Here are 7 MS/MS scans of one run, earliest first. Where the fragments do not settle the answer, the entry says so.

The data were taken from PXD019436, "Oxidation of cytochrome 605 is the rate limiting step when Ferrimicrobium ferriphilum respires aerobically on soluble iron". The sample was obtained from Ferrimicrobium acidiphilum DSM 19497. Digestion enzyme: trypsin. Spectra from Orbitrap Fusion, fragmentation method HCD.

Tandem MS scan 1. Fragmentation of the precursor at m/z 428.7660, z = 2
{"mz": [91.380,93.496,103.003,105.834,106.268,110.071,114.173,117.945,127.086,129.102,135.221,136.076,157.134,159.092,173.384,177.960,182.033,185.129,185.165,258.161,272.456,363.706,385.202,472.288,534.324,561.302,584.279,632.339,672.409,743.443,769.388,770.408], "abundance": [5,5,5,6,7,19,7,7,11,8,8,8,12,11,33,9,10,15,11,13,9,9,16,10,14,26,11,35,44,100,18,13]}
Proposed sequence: LAVLVGER
P(correct): 0.75
Alternatives: nothing close
Peak labels: 157.134 a2, 185.129 b2, 363.706 y7-17(2+), 672.409 y6, 743.443 y7

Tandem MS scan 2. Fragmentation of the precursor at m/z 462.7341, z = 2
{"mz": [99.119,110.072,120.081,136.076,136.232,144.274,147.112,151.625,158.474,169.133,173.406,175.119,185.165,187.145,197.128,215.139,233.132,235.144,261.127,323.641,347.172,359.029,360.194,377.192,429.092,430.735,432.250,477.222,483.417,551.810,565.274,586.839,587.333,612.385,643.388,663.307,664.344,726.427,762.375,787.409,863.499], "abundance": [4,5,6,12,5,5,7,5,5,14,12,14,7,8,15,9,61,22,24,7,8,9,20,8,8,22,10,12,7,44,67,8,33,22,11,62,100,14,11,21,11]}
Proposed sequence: M(+15.99)IVAFGDR
P(correct): 0.95
Alternatives: nothing close
Peak labels: 120.081 Imm-F, 175.119 y1, 197.128 b2-64, 233.132 a2, 261.127 b2, 347.172 y3, 360.194 b3, 430.735 parent-64(2+), 565.274 y5, 664.344 y6

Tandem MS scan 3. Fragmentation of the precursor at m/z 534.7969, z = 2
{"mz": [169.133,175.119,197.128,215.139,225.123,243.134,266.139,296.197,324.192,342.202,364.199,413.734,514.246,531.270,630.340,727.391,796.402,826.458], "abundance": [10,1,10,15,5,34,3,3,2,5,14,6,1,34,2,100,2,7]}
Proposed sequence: ELVPVPMQR
P(correct): 0.99
Alternatives: nothing close
Peak labels: 169.133 int(VP-28), 175.119 y1, 197.128 int(VP), 215.139 a2, 225.123 b2-18, 243.134 b2, 266.139 y4(2+), 296.197 int(VPV), 324.192 b3-18, 342.202 b3, 364.199 y6(2+), 413.734 y7(2+), 514.246 y4-17, 531.270 y4, 630.340 y5, 727.391 y6, 826.458 y7

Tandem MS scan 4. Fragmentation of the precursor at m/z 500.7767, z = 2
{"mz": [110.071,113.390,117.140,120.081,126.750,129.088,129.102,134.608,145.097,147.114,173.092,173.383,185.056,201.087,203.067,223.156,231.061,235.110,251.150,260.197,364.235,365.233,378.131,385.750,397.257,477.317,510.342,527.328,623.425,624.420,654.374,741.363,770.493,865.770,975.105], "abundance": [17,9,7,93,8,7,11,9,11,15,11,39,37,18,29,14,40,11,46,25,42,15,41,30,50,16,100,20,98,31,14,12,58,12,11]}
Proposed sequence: DDFLIHIK
P(correct): 0.99
Alternatives: nothing close
Peak labels: 110.071 Imm-H, 120.081 Imm-F, 129.102 y1-18, 147.114 y1, 203.067 a2, 223.156 int(IH-28), 231.061 b2, 251.150 int(IH), 260.197 y2, 364.235 int(LIH), 378.131 b3, 385.750 y6(2+), 397.257 y3, 477.317 int(LIHI), 510.342 y4, 623.425 y5, 741.363 b6, 770.493 y6

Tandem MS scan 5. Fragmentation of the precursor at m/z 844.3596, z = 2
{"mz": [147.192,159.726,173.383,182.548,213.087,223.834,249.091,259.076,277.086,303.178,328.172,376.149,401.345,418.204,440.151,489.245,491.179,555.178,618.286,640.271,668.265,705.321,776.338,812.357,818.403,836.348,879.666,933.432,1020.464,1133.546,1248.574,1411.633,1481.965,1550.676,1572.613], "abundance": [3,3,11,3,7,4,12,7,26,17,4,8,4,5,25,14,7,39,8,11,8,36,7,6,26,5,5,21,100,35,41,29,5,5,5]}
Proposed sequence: M(+15.99)EYDISDISEADAGR
P(correct): 0.99
Alternatives: nothing close
Peak labels: 213.087 b2-64, 249.091 a2, 259.076 b2-18, 277.086 b2, 303.178 y3, 376.149 b3-64, 418.204 y4, 440.151 b3, 489.245 y5, 491.179 b4-64, 555.178 b4, 618.286 y6, 640.271 a5, 668.265 b5, 705.321 y7, 812.357 parent-64(2+), 818.403 y8, 933.432 y9, 1020.464 y10, 1133.546 y11, 1248.574 y12, 1411.633 y13

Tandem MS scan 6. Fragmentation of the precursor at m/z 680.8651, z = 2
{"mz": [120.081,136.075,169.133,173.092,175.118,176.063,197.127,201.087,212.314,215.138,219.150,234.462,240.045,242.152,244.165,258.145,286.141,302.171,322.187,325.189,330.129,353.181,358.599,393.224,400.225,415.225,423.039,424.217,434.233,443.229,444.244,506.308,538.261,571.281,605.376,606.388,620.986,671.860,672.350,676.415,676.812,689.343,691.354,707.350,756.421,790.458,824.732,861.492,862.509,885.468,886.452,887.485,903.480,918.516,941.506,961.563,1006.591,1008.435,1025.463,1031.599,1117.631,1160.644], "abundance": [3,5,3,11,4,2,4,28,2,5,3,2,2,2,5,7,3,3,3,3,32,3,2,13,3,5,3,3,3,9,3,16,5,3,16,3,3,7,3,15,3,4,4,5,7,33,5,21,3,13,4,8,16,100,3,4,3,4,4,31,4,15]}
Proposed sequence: AEELGANAVIAFR
P(correct): 0.99
Alternatives: nothing close
Peak labels: 120.081 Imm-F, 173.092 a2, 175.118 y1, 201.087 b2, 242.152 int(LGA), 322.187 y2, 330.129 b3, 393.224 y3, 506.308 y4, 605.376 y5, 671.860 parent-18(2+), 672.350 parent-17(2+), 676.415 y6, 790.458 y7, 861.492 y8, 918.516 y9, 1031.599 y10, 1160.644 y11

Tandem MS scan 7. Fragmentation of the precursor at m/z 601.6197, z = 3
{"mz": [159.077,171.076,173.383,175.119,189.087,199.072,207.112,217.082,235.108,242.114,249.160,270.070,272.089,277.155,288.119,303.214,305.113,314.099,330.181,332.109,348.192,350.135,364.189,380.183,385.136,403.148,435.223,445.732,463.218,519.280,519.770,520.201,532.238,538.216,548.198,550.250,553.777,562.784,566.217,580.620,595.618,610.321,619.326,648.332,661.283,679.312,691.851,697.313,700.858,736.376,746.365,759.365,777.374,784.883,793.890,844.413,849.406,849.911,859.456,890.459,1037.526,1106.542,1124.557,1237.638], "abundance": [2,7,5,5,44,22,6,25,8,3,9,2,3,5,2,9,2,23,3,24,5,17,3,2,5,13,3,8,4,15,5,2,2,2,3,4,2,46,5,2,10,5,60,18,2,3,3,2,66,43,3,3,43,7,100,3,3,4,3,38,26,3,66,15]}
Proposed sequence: DTDAYLSFLEESEKR
P(correct): 0.99
Alternatives: nothing close
Peak labels: 175.119 y1, 189.087 a2, 199.072 b2-18, 207.112 int(AY-28), 217.082 b2, 235.108 int(AY), 249.160 int(YL-28), 277.155 int(YL), 288.119 int(TDA), 303.214 y2, 314.099 b3-18, 332.109 b3, 348.192 int(AYL), 350.135 int(DAY), 364.189 int(YLS), 380.183 y6-18(2+), 385.136 b4-18, 403.148 b4, 435.223 int(AYLS), 445.732 y7(2+), 463.218 int(DAYL), 548.198 b5-18, 553.777 y9-18(2+), 562.784 y9(2+), 595.618 parent-18(3+), 610.321 y10-18(2+), 619.326 y10(2+), 648.332 y5, 661.283 b6-18, 691.851 y11-18(2+), 700.858 y11(2+), 736.376 y12(2+), 759.365 y6-18, 777.374 y6, 784.883 y13-18(2+), 793.890 y13(2+), 844.413 y14(2+), 890.459 y7, 1037.526 y8, 1106.542 y9-18, 1124.557 y9, 1237.638 y10